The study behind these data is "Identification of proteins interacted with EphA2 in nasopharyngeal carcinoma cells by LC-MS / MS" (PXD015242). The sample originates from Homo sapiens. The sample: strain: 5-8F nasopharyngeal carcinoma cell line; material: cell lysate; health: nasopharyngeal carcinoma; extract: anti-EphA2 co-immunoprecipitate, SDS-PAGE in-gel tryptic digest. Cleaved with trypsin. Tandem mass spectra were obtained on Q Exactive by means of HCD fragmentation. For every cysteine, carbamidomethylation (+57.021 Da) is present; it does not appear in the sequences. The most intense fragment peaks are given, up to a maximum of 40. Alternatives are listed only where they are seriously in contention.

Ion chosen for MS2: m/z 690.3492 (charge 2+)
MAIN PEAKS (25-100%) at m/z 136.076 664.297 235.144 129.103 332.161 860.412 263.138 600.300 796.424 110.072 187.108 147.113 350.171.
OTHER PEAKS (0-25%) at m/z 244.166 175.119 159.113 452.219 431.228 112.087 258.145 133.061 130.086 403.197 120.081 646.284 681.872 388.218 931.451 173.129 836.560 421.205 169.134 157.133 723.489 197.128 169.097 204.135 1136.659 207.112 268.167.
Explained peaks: 147.113 is y1 +K, 204.135 is y2 +G, 452.219 is y4 +TM(+15.99), 664.297 is y6 +PD, 860.412 is y8 +PV, 931.451 is y9 +A, 263.138 is b2 +YV, 350.171 is b3 +S, 129.103 is y1-H2O, 130.086 is y1-NH3, 187.108 is y2-NH3, 388.218 is y4-CH4SO, 646.284 is y6-H2O, 796.424 is y8-CH4SO, 600.300 is y12-NH3 2+, 332.161 is b3-H2O, 431.228 is b4-H2O, 235.144 is a2, 169.097 is internal-AP, 169.134 is internal-PV-CO, 197.128 is internal-PV, 258.145 is internal-SVA, 268.167 is internal-VAP, 136.076 is Imm-Y
Best match: YVSVAPVPDTM(+15.99)GK
Match probability: 99%
Runners-up: none
PTMs: oxidation on M11
Formula: C61H98N14O20S
Calculated monoisotopic mass: 1378.6803 Da
Backbone bonds with an ion: 8 of 12
Protein: Telomerase-binding protein EST1A (SMG6, Q86US8)
Organism: Homo sapiens
Precursor neutral mass: 1378.684 Da
Residues the ladder does not order: Y1-V2, P6-V7, P8-D9, T10-M11